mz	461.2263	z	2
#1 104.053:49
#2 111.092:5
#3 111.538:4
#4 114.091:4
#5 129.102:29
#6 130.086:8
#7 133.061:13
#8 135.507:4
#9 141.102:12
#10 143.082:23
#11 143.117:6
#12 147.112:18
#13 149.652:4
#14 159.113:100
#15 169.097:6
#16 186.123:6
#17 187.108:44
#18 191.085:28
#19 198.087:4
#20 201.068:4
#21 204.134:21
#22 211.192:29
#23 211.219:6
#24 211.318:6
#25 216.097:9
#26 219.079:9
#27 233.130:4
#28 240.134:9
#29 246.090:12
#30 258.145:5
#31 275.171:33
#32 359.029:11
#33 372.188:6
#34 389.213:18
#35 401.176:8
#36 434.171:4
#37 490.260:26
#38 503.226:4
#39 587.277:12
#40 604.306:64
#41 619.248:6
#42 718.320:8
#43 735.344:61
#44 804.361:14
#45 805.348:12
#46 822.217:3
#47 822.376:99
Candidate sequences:
1. VSMNTNAGK - 99%
Mods: none
Chemical formula: C36H64N12O14S
Matched intensity: 83%
Backbone bonds with an ion: 8 of 8
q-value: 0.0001
Taxon: Bacillus subtilis
Residues the ladder does not order: none
Matched peaks: 104.053 [M immonium], 129.102 [y1-H2O], 130.086 [y1-NH3], 147.112 [y1], 159.113 [a2], 169.097 [b2-H2O], 186.123 [y2-H2O], 187.108 [b2], 191.085 [int SM-CO], 198.087 [int NT-H2O], 201.068 [int SM-H2O], 204.134 [y2], 216.097 [int NT], 219.079 [int SM], 246.090 [int MN], 258.145 [y3-NH3], 275.171 [y3], 372.188 [y4-NH3], 389.213 [y4], 401.176 [int NTNA], 434.171 [int SMNT], 490.260 [y5], 587.277 [y6-NH3], 604.306 [y6], 718.320 [b7], 735.344 [y7], 804.361 [y8-H2O], 805.348 [y8-NH3], 822.376 [y8]

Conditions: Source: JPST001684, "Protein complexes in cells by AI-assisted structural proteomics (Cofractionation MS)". Biological source: Bacillus subtilis subsp. subtilis str. 168. Sample details: strain: 168. The sample was digested using trypsin. MS instrument: Q Exactive.